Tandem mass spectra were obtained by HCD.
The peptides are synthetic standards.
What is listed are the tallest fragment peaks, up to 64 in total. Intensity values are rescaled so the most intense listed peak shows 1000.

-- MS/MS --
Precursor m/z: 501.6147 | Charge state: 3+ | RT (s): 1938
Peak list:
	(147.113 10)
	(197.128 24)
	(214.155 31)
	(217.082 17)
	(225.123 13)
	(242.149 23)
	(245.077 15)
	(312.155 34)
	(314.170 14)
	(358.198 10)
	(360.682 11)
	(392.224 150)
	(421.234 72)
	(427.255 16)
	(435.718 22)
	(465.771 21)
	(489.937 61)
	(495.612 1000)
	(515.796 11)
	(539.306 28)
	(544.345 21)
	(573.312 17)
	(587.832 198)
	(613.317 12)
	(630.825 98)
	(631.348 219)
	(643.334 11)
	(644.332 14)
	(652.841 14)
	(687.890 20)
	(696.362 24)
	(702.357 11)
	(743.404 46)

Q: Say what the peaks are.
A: y1 = 147.113, a2 = 214.155, b2-NH3 = 225.123, b2 = 242.149, b3-NH3 = 312.155, y10³⁺ = 392.224, y11³⁺ = 421.234, y8²⁺ = 465.771, precursor-H2O³⁺ = 495.612, y9²⁺ = 539.306, y5 = 544.345, y10²⁺ = 587.832, b11-H2O²⁺ = 613.317, y11²⁺ = 631.348, y12²⁺ = 687.890

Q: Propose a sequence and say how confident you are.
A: QLSPFRETGQVLK
How sure: 0.99